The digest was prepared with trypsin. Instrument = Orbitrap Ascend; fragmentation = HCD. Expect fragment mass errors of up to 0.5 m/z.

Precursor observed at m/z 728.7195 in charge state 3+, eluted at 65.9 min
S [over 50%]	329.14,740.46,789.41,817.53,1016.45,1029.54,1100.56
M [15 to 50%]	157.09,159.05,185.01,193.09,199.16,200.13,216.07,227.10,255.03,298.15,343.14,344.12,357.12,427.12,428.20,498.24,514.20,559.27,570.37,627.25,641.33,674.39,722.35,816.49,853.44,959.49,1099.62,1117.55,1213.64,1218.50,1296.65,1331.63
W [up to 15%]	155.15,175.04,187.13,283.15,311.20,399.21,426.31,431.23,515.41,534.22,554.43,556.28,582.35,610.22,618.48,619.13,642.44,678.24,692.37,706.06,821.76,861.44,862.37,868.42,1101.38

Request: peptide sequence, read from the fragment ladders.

Precursor record: m/z 728.7195 | charge 3+ | neutral mass 2183.137 Da.

y ladder from the C-terminus, baseline water + proton = 19.018:
y? 155.15: +136.13 = an unread stretch
y? 428.20: +273.05 = perhaps C(+57.02) + L/I, or S + W (order unknown)
y? 559.27: +131.07 = M
y? 674.39: +115.12 = D
y? 789.41: +115.02 = D
y? 959.49: +170.08 = perhaps A + V, or G + L/I (order unknown)
y? 1016.45: +56.96 = G
y? 1117.55: +101.10 = T
y? 1218.50: +100.95 = T
y? 1331.63: +113.13 = L/I
From the end of the y ladder to the whole peptide (MH+): 852.51 = an unread stretch

b ladder from the N-terminus, baseline proton = 1.007:
b2 227.10: +226.09 = perhaps E + P, or L/I + L/I (order unknown)
b3 298.15: +71.05 = A
b4 399.21: +101.06 = T
b? 641.33: +242.12 = perhaps E + L/I, or K/Q + N (order unknown)
b? 740.46: +99.13 = V
b? 853.44: +112.98 = L/I

Reading, N- to C-terminus: [226.09 Da]AT[242.12 Da]VLLTTG[170.08 Da]DDM[273.05 Da][136.13 Da] (unresolved stretches are given as masses). Mass does not tell L from I, so L stands for either.

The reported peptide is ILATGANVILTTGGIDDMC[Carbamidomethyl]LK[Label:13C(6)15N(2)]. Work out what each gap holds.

226.09 Da is IL, whose residues add up to 226.168.
242.12 Da is GAN, whose residues add up to 242.102.
170.08 Da is GI, whose residues add up to 170.106.
273.05 Da is C[Carbamidomethyl]L, whose residues add up to 273.115.
136.13 Da is K[Label:13C(6)15N(2)], whose residues add up to 136.109.
Peptide mass: 2183.142 Da (calculated).

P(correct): 99%
Identified fragments: y1 155.15, y3 428.20, y4 559.27, y5 674.39, y6 789.41, y8 959.49, y9 1016.45, y10 1117.55, y11 1218.50, y11 2+ 610.22, y12 1331.63, b2 227.10, b3 298.15, b4 399.21, b7 641.33, b8 740.46, b9 853.44, b11 2+ 534.22, a2 199.16